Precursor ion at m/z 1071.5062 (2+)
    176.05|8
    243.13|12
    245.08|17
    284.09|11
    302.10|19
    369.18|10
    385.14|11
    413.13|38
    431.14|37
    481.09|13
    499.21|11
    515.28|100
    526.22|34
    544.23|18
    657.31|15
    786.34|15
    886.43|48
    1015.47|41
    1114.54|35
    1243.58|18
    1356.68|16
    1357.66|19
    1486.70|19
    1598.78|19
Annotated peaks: 515.28 is y5+ | 886.43 is y9+ | 1015.47 is y10+ | 1114.54 is y11+ | 1243.58 is y12+ | 1356.68 is y13+ | 1598.78 is y15+ | 302.10 is b3+ | 431.14 is b4+ | 544.23 is b5+ | 657.31 is b6+ | 786.34 is b7+ | 284.09 is b3-H2O+ | 413.13 is b4-H2O+ | 526.22 is b5-H2O+ | 243.13 is int EI | 245.08 is int DE | 369.18 is int PAEA
Top hit: EGDEILELEVEGGEQPAEAK
Assignment confidence: confident, 99%
Formula: C90H144N22O38 | Calculated mass: 2141.0012 Da | Precursor mass error: -1.6 ppm | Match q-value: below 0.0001 | From protein: Dihydrolipoyllysine-residue acetyltransferase component of pyruvate dehydrogenase complex (aceF, Q59638) | Residues: 67-86 | Protein's organism: Pseudomonas aeruginosa | Residues the ladder does not order: E1-D3, G12-Q15, P16-K20

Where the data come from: The sample was sourced from Pseudomonas aeruginosa PAO1. Cell pellets lysed in HEPES/SDS, benzonase, DTT/iodoacetamide, magnetic bead (SP3-like) clean-up, trypsin digestion; C18 nanoLC 240-min gradient on Q Exactive, DDA top10 and DIA 24 m/z windows. Recorded for this sample: material: cells; medium: M9 minimal medium; time: 16 h (mid-log phase). The digesting enzyme was trypsin. The data come from Q Exactive.